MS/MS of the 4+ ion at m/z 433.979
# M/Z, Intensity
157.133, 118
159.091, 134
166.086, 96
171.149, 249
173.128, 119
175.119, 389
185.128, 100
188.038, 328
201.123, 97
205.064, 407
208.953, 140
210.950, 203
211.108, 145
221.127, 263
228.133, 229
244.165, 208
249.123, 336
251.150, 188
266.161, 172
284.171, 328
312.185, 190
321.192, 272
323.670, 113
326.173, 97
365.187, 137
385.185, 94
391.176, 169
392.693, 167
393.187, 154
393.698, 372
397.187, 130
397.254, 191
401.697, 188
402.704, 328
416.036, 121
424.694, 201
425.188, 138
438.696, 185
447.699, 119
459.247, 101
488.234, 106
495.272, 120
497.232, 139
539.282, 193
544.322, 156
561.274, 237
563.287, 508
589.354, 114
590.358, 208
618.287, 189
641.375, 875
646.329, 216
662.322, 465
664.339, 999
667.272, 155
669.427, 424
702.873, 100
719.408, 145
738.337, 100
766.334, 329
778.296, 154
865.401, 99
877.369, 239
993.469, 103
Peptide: VQTSDHPEVVPFLHK
Assignment confidence: almost certain
Modifications: none
Calculated mass: 1731.8944 Da
Backbone bonds with an ion: 8 of 14
Residues whose order the peaks leave open: V1-Q2, S4-E8, H14-K15
Assignments: 211.11 -> b2-NH3, 228.13 -> b2, 266.16 -> y2-H2O, 284.17 -> y2, 321.19 -> y5 2+, 326.17 -> int PEV, 397.25 -> y3, 438.70 -> b8-H2O 2+, 447.70 -> b8 2+, 488.23 -> b9-H2O 2+, 495.27 -> int PFLH, 497.23 -> b9 2+, 544.32 -> y4, 641.38 -> y5, 702.87 -> y12 2+, 877.37 -> b8-NH3, 993.47 -> b9

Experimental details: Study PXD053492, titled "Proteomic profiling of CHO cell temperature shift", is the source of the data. Species sampled: Cricetulus griseus. The sample: strain: CHO-K1 (monoclonal antibody producing); material: cells; medium: SFM-II; treatment: 37 °C (no shift). Digested with trypsin. Note that the data were acquired on Orbitrap Eclipse with HCD fragmentation.